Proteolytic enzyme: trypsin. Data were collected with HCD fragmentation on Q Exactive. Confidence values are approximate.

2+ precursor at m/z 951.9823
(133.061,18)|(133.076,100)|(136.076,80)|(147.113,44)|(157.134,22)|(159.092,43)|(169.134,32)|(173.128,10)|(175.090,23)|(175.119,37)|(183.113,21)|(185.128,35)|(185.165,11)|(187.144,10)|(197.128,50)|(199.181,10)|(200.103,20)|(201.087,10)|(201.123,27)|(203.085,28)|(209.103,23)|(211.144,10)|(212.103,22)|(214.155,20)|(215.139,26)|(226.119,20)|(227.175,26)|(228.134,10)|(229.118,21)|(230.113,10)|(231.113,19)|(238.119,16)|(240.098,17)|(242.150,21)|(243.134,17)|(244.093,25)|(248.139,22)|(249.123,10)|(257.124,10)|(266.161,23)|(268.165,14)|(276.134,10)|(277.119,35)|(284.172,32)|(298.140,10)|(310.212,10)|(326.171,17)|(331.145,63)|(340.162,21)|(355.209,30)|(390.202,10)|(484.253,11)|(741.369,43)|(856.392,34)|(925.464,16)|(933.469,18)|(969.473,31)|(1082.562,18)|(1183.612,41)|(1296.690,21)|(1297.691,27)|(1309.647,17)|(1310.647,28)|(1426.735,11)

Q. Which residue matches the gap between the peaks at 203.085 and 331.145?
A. The difference is 128.060, which corresponds to glutamine (Q), residue mass 128.059.

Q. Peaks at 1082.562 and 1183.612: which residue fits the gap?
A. The peaks are 101.050 apart, matching threonine (T) with residue mass 101.048.

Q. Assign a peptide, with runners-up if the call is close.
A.
1) MAQFELTLLDWAEAHK, fairly high

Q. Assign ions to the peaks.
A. 331.145 [b3] | 147.113 [y1] | 159.092 [imm(W)] | 741.369 [y6] | 1183.612 [y10] | 856.392 [y7] | 284.172 [y2] | 969.473 [y8] | 355.209 [y3] | 203.085 [b2] | 1297.691 [y11+i] | 266.161 [y2-18] | 175.090 [a2] | 1296.690 [y11] | 1082.562 [y9] | 484.253 [y4] | 390.202 [internal FEL]

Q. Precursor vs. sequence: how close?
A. The mass error is +8.1 ppm, as the calculated m/z is 951.9746.

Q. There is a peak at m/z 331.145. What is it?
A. The ion observed at m/z 331.145 is b3. It represents the first 3 residues (MAQ), charge 1+.

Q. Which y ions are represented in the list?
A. y1, y2, y3, y4, y6, y7, y8, y9, y10 and y11.